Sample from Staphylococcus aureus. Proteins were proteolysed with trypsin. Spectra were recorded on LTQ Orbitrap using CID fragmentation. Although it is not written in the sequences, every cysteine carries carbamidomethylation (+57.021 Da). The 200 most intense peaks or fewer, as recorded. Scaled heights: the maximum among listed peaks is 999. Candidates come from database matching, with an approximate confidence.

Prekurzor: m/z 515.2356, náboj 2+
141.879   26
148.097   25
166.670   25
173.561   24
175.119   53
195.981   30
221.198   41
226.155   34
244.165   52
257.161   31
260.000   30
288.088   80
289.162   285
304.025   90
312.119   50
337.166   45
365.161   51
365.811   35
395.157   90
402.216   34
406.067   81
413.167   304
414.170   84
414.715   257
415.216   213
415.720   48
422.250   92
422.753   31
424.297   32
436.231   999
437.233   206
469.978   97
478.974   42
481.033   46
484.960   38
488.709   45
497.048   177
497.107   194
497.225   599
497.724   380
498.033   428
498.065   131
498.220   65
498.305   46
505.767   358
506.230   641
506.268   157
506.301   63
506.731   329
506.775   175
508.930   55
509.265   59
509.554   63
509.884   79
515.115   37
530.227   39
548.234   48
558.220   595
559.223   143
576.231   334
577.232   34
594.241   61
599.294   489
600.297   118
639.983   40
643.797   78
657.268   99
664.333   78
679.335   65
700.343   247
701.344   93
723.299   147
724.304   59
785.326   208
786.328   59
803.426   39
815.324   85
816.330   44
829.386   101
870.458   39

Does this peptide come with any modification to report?
No, none to report.

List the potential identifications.
EAETYFNR - secure, 99%

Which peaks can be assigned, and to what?
  175.119 y1
  289.162 y2
  436.231 y3
  599.294 y4
  700.343 y5
  829.386 y6
  594.241 b5
  312.119 b3-18
  413.167 b4-18
  576.231 b5-18
  723.299 b6-18
  506.230 prec-18^2+
  414.170 b4-18 isotope
  437.233 y3 isotope
  506.731 prec-18^2+ isotope
  577.232 b5-18 isotope
  600.297 y4 isotope
  701.344 y5 isotope
  724.304 b6-18 isotope

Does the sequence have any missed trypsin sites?
None.